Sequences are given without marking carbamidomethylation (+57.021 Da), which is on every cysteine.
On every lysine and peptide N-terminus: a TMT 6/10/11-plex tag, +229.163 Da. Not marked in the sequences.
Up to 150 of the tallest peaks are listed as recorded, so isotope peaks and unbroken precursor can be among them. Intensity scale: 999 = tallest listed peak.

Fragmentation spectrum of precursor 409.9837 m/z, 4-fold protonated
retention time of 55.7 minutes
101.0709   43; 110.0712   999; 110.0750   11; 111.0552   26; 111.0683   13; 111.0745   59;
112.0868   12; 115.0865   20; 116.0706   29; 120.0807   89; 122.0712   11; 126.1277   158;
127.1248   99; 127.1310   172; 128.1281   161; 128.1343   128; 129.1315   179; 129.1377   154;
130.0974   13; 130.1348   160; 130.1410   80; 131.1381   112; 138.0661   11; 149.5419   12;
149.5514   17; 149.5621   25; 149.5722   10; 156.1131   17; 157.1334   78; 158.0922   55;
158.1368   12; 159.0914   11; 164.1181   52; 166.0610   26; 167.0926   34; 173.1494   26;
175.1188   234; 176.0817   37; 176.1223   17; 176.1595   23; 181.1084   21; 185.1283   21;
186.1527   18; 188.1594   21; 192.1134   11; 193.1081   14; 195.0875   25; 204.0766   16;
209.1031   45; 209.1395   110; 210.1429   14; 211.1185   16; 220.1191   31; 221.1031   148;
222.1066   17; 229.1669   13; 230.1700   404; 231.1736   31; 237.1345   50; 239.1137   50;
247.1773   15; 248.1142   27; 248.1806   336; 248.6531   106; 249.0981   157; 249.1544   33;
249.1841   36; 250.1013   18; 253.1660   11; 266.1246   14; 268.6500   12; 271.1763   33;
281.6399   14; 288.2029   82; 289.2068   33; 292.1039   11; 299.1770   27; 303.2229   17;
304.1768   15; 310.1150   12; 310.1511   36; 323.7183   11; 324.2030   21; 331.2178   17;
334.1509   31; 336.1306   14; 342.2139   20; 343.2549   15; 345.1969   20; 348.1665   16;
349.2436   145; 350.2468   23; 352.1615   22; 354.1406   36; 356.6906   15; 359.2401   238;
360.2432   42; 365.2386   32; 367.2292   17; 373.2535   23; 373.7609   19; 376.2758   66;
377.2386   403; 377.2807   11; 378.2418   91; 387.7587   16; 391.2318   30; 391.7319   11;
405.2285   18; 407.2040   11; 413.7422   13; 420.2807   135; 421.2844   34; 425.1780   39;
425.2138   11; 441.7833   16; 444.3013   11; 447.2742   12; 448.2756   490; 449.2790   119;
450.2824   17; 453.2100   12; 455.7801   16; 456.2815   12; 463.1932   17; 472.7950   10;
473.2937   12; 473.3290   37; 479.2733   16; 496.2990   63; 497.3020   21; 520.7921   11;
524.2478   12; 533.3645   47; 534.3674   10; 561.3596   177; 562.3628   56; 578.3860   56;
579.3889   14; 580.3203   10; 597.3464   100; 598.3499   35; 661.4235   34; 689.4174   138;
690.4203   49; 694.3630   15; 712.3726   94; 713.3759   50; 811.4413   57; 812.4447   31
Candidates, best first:
1. FALQHVDTHALR [near certain]
Modified residues: only the fixed ones
Calculated monoisotopic mass: 1635.9048 Da
Error: +0.5 ppm
Observed mass: 1635.906 Da
Order taken from the database: none
Identified fragments: Q immonium at 101.0709; H immonium at 110.0712; R-NH3 immonium at 112.0868; F immonium at 120.0807; reporter at 126.1277; reporter at 127.1248; reporter at 127.1310; reporter at 128.1281; reporter at 128.1343; reporter at 129.1315; reporter at 129.1377; reporter at 130.1348; reporter at 130.1410; reporter at 131.1381; int. AL-CO at 157.1334; y1-NH3 at 158.0922; int. AL-CO 13C at 158.1368; y1 at 175.1188; y1 13C at 176.1223; int. HA-CO at 181.1084; int. AL at 185.1283; int. HA at 209.1031; int. HV-CO at 209.1395; int. HV-CO 13C at 210.1429; int. TH-CO at 211.1185; int. TH-H2O at 221.1031; int. TH-H2O 13C at 222.1066; whole tag at 230.1700; whole tag 13C at 231.1736; int. HV at 237.1345; int. TH at 239.1137; y4++ at 248.6531; y4++ 13C at 249.1544; int. QH at 266.1246; y2-NH3 at 271.1763; y2 at 288.2029; y2 13C at 289.2068; y5++ at 299.1770; int. THA at 310.1511; int. DTH-H2O at 336.1306; y3-NH3 at 342.2139; a1 at 349.2436; a1 13C at 350.2468; int. HVD at 352.1615; int. DTH at 354.1406; y6++ at 356.6906; y3 at 359.2401; y3 13C at 360.2432; b1 at 377.2386; b1 13C at 378.2418; b5-NH3++ at 405.2285; b5++ at 413.7422; a2 at 420.2807; a2 13C at 421.2844; int. DTHA at 425.1780; b2 at 448.2756; b2 13C at 449.2790; b2 13C2 at 450.2824; int. HVDT at 453.2100; y4-NH3 at 479.2733; y4 at 496.2990; y4 13C at 497.3020; b7++ at 520.7921; a3 at 533.3645; a3 13C at 534.3674; b3 at 561.3596; b3 13C at 562.3628; y5-NH3 at 580.3203; y5 at 597.3464; y5 13C at 598.3499; a4 at 661.4235; b4 at 689.4174; b4 13C at 690.4203; y6-H2O at 694.3630; y6 at 712.3726; y6 13C at 713.3759; y7 at 811.4413; y7 13C at 812.4447

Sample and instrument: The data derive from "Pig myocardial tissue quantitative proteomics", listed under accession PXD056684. Taxonomy: Sus scrofa domesticus. The sample: strain: Large White; material: myocardial tissue. Peptides were generated by digestion with trypsin. For these measurements the instrument was Orbitrap Fusion and fragmentation was done by HCD.